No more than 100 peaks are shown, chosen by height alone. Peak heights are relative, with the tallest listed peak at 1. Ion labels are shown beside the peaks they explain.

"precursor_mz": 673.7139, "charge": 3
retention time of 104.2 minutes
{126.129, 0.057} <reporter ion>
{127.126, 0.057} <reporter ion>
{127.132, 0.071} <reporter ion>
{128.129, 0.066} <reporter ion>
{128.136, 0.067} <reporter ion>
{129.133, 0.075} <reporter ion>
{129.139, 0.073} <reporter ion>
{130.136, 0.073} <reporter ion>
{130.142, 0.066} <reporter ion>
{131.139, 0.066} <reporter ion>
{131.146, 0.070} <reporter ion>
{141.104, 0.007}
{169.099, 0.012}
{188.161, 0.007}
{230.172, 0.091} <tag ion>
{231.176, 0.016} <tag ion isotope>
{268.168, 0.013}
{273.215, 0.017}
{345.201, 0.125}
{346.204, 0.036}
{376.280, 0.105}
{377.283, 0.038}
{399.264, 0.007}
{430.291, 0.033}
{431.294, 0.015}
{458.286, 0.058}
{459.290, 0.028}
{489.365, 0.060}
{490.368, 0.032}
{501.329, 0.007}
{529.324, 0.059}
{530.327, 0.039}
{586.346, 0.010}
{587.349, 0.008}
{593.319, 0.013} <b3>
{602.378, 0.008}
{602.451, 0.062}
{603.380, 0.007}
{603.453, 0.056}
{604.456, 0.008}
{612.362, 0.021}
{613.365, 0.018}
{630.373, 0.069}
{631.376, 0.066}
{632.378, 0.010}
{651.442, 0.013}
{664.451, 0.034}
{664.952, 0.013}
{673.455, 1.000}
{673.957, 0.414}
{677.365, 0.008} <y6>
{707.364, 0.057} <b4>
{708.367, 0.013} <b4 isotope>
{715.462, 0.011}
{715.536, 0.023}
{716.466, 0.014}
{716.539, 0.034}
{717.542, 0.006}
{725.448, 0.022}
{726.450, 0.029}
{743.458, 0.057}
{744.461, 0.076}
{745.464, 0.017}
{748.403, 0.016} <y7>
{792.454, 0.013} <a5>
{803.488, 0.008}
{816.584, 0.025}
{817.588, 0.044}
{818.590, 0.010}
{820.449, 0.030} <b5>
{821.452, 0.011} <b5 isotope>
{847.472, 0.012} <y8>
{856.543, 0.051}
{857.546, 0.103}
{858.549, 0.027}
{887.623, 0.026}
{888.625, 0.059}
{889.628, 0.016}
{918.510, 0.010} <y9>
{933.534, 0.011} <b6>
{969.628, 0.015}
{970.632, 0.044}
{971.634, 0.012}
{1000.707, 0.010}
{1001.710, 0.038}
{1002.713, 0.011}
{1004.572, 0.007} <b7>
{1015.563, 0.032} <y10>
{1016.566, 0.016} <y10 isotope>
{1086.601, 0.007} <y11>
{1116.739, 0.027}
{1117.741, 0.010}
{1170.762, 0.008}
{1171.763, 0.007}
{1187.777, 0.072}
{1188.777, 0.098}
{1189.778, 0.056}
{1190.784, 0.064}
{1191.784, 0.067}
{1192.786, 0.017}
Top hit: (+229.16)-SFENILAPAVASNTLSR (90%)
Mods: a TMT 6/10/11-plex tag on the N-terminus
Calculated monoisotopic mass: 2018.0999 Da
Error: +9.9 ppm
Bond coverage: 9 of 16
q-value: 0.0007
From protein: Restriction modification system DNA specificity domain protein (Dhaf_3951, B8FSH6)
Organism: Desulfitobacterium hafniense
Observed mass: 2018.120 Da
Order taken from the database: S1-E3, S12-R17
Apparently also in the isolation window: (+229.16)-DIATILIK(+229.16)/2 at m/z 672.95, with y1 376.280, b2 458.286, y2 489.365, b3 529.324, y3 602.451, b4 630.373, y4 715.536, b5 743.458, y5 816.584, b6 856.543, y6 887.623, b7 969.628, y7 1000.707

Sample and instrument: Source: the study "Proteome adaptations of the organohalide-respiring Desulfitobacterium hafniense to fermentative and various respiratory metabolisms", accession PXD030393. Source species: Desulfitobacterium hafniense DCB-2. Recorded for this sample: strain: DCB-2; material: cells; extract: OFF-Gel peptide fraction; fraction: 07. Digestion protease: trypsin. Tandem mass spectra were obtained on Orbitrap Fusion Lumos by means of HCD fragmentation.